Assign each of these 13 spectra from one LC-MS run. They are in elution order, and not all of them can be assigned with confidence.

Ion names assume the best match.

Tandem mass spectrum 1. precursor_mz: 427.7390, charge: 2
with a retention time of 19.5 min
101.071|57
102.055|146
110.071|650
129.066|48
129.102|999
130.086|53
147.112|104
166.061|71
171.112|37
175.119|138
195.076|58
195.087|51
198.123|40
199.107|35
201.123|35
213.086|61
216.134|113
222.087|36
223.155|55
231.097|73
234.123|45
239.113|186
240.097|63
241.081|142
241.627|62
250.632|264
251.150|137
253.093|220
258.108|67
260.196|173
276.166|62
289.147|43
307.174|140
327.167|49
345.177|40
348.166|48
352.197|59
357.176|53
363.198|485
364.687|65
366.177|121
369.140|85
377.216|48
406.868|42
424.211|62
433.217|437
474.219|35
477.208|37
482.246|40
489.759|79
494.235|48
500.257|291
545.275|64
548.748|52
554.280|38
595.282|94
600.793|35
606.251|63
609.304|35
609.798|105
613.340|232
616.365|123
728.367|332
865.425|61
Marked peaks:
101.071,imm(Q)
110.071,imm(H)
129.102,y1-H2O
130.086,y1-NH3
147.112,y1
239.113,b2
260.196,y2
352.197,b3
377.216,y6++
595.282,b5
616.365,y5
Proposed sequence: THLQDLK
Reliability: 99%
Intensity explained: 33%; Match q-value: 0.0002; Residues the ladder does not order: Q4-D5
Probable second peptide in the scan: SKEEQELHDIHSTR/4 at m/z 427.96, with y1 175.119, b2 216.134, y2 276.166, b3 345.177, y3 363.198, b4 474.219, y4 500.257, y5 613.340, y6 728.367, y7 865.425

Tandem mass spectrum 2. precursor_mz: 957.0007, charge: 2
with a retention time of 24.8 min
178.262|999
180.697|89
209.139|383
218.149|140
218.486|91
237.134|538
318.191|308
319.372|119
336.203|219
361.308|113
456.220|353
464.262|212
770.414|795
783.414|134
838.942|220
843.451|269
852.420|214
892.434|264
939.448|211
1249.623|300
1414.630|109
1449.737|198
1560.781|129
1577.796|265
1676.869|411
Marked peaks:
209.139,a2
218.149,y2
237.134,b2
318.191,b3-H2O
336.203,b3
464.262,b4
838.942,y15++
1249.623,y11
1449.737,y13
1560.781,y14-NH3
1577.796,y14
1676.869,y15
Proposed sequence: HVVQSISTEQEKETVAK
Reliability: 90%
Intensity explained: 47%; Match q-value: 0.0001; Residues the ladder does not order: H1-V2, S5-I6, S7-V15, A16-K17

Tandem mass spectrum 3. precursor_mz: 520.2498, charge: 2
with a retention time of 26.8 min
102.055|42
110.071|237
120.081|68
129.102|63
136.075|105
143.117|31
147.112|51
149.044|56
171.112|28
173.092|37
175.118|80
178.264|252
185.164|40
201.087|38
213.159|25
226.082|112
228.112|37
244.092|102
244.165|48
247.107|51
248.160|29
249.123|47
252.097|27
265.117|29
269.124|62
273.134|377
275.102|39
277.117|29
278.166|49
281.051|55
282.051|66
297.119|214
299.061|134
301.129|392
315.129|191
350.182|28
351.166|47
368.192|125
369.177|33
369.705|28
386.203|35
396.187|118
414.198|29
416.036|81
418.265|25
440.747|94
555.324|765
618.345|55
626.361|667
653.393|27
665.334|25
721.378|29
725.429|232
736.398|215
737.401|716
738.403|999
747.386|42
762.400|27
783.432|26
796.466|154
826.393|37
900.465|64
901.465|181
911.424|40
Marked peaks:
102.055,a1
129.102,y1-H2O
136.075,imm(Y)
147.112,y1
248.160,y2
265.117,a2
275.102,b2-H2O
418.265,y4
618.345,y6
747.386,y7
Proposed sequence: EYEAEGITK
Reliability: 90%
Intensity explained: 6%; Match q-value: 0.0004; Residues the ladder does not order: E1-Y2, A4-E5, G6-I7

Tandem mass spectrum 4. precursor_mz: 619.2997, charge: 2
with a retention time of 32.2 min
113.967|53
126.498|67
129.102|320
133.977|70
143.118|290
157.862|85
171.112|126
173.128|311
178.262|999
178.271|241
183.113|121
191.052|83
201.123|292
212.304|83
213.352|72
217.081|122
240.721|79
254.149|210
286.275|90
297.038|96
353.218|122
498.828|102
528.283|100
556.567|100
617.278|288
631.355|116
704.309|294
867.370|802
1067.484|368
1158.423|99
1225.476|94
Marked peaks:
129.102,y1-H2O
143.118,a2
171.112,b2
254.149,b3-H2O
353.218,b4-H2O
617.278,y5
704.309,y6
867.370,y7
1067.484,y9
Proposed sequence: AVTVYSPEDEK
Reliability: 90%
Intensity explained: 45%; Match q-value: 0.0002; Residues the ladder does not order: A1-V2, T3-V4, P7-K11

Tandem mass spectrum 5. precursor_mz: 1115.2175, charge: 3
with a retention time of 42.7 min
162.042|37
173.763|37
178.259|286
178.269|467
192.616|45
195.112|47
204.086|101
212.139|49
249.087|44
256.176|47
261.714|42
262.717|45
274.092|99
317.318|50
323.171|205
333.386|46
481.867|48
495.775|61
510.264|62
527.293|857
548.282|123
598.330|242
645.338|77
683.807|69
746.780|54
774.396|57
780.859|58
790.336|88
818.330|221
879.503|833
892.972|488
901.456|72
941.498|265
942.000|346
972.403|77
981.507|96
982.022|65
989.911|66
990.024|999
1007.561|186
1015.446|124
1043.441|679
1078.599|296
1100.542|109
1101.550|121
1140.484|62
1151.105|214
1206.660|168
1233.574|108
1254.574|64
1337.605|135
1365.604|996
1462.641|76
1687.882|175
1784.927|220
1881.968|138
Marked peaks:
195.112,int PP
323.171,int PPQ
495.775,y10-NH3++
510.264,y5-NH3
527.293,y5
548.282,int PPPQQ
598.330,y6
645.338,int PPPPQQ
790.336,a7
818.330,b7
879.503,y9
892.972,y17++
941.498,y18++
942.000,y18++ isotope
972.403,b9
981.507,y19-NH3++
990.024,y19++
1007.561,y10
1015.446,a10
1043.441,b10
1078.599,y11
1140.484,b11
1151.105,y22++
1206.660,y12
1337.605,a13
1365.604,b13
1687.882,y16
1784.927,y17
Proposed sequence: YSEATEHPGAPPQPPPPQQQQAQPALAPPSAR
Reliability: 90%
Intensity explained: 77%; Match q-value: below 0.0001; Residues the ladder does not order: Y1-H7, P8-G9, P12-Q13, P17-Q20, P24-L26, P28-R32

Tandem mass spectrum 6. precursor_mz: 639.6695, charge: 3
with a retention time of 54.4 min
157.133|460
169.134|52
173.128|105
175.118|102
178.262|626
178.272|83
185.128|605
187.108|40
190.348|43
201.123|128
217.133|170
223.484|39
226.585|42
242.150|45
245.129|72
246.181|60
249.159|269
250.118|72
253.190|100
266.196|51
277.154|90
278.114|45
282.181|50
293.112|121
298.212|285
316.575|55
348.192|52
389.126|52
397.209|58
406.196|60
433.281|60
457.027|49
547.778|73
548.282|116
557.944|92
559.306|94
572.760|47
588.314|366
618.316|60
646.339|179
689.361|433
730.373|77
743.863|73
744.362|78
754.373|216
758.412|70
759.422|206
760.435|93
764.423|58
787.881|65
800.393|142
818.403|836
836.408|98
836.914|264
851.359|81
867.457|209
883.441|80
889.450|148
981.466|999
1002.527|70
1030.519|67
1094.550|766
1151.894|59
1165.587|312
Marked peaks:
246.181,y2
559.306,y5
646.339,y6
754.373,b8
759.422,y7
836.408,b16++
867.457,b9
1002.527,a10
1030.519,b10
Proposed sequence: GGDKPALDLYQLSPSEVK
Reliability: 90%
Intensity explained: 11%; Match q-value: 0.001; Residues the ladder does not order: G1-D8, P14-E16, V17-K18
Probable second peptide in the scan: IALYETPTGWK/2 at m/z 639.84, with b2 185.128, b3 298.212, y5 588.314, y6 689.361, y7 818.403, y8 981.466, y9 1094.550, y10 1165.587

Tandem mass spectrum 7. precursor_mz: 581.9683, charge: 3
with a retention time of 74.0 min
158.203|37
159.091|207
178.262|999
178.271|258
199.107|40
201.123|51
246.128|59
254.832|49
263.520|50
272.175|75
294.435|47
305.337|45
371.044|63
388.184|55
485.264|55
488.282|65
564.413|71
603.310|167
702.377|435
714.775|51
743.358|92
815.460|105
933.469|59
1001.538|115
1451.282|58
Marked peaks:
159.091,imm(W)
201.123,a2
488.282,y5
603.310,y6
702.377,y7
743.358,b7
815.460,y8
1001.538,y9
Proposed sequence: LDEGTVQWIVDQAAAK
Reliability: 90%
Intensity explained: 37%; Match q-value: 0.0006; Residues the ladder does not order: L1-Q7, Q12-K16

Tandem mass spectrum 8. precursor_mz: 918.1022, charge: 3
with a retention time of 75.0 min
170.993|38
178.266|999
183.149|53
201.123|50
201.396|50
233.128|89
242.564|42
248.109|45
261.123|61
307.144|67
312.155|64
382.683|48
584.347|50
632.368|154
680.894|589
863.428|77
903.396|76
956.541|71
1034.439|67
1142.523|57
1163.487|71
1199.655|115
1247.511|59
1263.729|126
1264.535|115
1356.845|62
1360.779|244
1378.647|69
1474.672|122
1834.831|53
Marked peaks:
201.123,b2
307.144,y2
903.396,y7
1034.439,y8
1163.487,y9
1247.511,y10-NH3
1264.535,y10
1474.672,y12
Proposed sequence: ISPEDTHLAVSQPLTEMFTNSFC[Carbamidomethyl]K
Reliability: 90%
Intensity explained: 17%; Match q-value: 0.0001; Residues the ladder does not order: I1-S2, P3-Q12, P13-L14, F18-F22, C23-K24

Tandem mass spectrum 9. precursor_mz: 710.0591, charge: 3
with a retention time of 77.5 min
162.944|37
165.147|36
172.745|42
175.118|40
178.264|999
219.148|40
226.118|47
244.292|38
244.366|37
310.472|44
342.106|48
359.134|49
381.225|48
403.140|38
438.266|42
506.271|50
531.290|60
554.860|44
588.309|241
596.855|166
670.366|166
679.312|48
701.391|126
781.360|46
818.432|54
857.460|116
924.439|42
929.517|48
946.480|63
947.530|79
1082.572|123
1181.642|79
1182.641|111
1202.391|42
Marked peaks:
175.118,y1
226.118,int PGA
381.225,b3
506.271,b11++
531.290,y5
588.309,y6
701.391,y7
857.460,b9
929.517,y9-H2O
947.530,y9
1082.572,b12
1181.642,b13
1182.641,b13 isotope
Proposed sequence: [Gln->pyro-Glu]-QRLPGPPGAPGAVFVLGGEGLR
Reliability: 90%
Intensity explained: 36%; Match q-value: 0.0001; Residues the ladder does not order: Q1-L3, P4-A9, P10-G11, F14-V15, G18-L21

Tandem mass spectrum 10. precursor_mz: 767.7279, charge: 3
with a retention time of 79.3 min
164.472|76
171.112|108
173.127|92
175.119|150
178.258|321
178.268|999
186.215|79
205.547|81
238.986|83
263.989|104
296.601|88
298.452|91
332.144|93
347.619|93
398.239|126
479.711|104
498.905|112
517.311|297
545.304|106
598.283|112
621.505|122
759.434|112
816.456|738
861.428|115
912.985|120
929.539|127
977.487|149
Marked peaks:
175.119,y1
398.239,b5
517.311,y4
545.304,b6
759.434,y6
816.456,y7
929.539,y8
Proposed sequence: VGIGAFPTEQENEIGELLQTR
Reliability: 90%
Intensity explained: 35%; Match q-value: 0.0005; Residues the ladder does not order: V1-A5, P7-E13, E16-L17, L18-T20

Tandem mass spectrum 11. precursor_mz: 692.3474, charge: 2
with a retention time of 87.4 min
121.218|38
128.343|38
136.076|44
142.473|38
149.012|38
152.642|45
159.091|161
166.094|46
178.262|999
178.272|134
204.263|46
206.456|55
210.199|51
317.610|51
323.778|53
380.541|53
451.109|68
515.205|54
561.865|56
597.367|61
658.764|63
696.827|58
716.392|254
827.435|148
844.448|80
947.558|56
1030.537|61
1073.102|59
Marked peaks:
159.091,imm(W)
716.392,y6
827.435,y7-NH3
844.448,y7
1030.537,y8
Proposed sequence: [Gln->pyro-Glu]-QELWQGLEELR
Reliability: 90%
Intensity explained: 24%; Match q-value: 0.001; Residues the ladder does not order: Q1-L3, G6-R11

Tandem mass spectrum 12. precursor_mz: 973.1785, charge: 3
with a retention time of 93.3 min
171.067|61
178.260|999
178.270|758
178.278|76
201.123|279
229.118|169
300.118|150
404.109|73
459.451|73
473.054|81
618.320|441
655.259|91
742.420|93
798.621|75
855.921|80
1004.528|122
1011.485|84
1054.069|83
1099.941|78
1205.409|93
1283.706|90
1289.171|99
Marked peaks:
201.123,a2
229.118,b2
300.118,int PSD
618.320,y6
855.921,y17++
1004.528,y20++
1054.069,y21++
Proposed sequence: DLLPSDVAVALLEAQAGTGHIIDPSTSAR
Reliability: 60%
Next best: none of these (prob. 40%)

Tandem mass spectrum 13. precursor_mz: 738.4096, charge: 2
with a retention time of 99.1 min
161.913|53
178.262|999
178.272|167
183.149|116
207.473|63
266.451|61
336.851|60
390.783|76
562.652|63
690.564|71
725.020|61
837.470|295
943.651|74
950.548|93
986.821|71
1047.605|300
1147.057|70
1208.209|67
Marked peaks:
837.470,y7
950.548,y8
1047.605,y9
Proposed sequence: [Gln->pyro-Glu]-QGIFPITYVDVIK
Reliability: 90%
Intensity explained: 25%; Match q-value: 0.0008; Residues the ladder does not order: Q1-F4, T7-K13

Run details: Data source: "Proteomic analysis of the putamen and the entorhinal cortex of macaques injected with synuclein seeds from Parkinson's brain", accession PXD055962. Putamen and entorhinal cortex patches lysed in RIPA; 5 µg protein short SDS-PAGE, in-gel trypsin digestion, peptide extraction; label-free LC-MS/MS on Orbitrap Fusion Lumos. Experimental condition: organism: Papio (baboon). Protein digestion was performed with trypsin. Precursors were fragmented using HCD; instrument: Orbitrap Fusion Lumos.